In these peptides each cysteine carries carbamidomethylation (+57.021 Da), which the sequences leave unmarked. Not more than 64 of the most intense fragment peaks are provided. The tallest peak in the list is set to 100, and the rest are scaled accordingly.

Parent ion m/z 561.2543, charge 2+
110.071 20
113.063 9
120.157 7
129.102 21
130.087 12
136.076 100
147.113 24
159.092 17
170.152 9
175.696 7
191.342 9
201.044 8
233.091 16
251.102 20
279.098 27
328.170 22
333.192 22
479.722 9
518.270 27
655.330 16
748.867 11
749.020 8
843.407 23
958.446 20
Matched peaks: 147.113 y1 +K, 333.192 y2 +W, 518.270 y4 +GQ, 655.330 y5 +H, 328.170 y5 2+, 843.407 y7 +ST, 958.446 y8 +D, 479.722 y8 2+, 279.098 b2 +YD, 129.102 y1-H2O, 130.087 y1-NH3, 251.102 a2, 110.071 Imm-H, 136.076 Imm-Y, 159.092 Imm-W
Peptide call: YDSTHGQWK (confidence 99%)
Intensity explained: 82% | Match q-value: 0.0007 | Precursor neutral mass: 1120.494 Da | Order taken from the database: S3-T4, G6-Q7

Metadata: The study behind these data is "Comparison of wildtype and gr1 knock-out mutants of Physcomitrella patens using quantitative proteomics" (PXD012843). Material from Physcomitrium patens was analysed. The sample: material: protonema; treatment: high light; time: 1 h; mixed genotypes: wild type background (plastid roGFP2 sensor line) and gr1 knockout. Cleaved with trypsin. Which instrument and fragmentation? Q Exactive and HCD.